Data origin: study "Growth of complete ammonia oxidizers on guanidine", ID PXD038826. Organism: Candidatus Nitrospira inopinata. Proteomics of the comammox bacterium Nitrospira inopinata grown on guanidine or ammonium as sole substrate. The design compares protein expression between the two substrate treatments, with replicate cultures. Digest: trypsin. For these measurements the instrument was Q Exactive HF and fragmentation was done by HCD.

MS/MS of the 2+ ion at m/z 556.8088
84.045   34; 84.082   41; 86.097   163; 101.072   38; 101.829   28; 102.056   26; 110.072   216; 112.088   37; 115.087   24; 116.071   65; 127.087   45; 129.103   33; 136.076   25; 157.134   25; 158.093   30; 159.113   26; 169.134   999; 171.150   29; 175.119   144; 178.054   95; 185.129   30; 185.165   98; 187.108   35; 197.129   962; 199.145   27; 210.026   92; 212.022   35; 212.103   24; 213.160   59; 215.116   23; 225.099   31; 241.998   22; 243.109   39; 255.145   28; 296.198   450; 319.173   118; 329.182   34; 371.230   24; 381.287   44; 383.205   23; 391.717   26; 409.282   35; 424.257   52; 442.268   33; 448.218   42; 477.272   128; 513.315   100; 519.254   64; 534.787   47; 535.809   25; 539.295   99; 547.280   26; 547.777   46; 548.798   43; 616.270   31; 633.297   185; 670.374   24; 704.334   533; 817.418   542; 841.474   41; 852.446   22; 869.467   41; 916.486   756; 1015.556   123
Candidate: PVVIANAEGSR (0.99)
Calculated monoisotopic mass: 1111.5986 Da; Precursor mass error: +4.0 ppm; Bond coverage: 9 of 10; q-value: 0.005; Source protein: Chaperone protein DnaK (dnaK, A0A0S4KWA8); Peptide ends: one end was not made by the enzyme; Order not shown by the fragments: G9-S10
Peak assignments: 84.05 [imm(E-H2O)], 86.10 [imm(L/I)], 102.06 [imm(E)], 112.09 [imm(R-NH3)], 157.13 [IA-CO internal], 158.09 [y1-NH3], 169.13 [a2], 171.15 [VV-CO internal], 175.12 [y1], 185.13 [IA internal], 185.17 [VI-CO internal], 197.13 [b2], 199.15 [VV internal], 213.16 [VI internal], 296.20 [b3], 319.17 [y3], 381.29 [a4], 409.28 [b4], 448.22 [y4], 519.25 [y5], 616.27 [y6-NH3], 633.30 [y6], 704.33 [y7], 817.42 [y8], 916.49 [y9], 1015.56 [y10]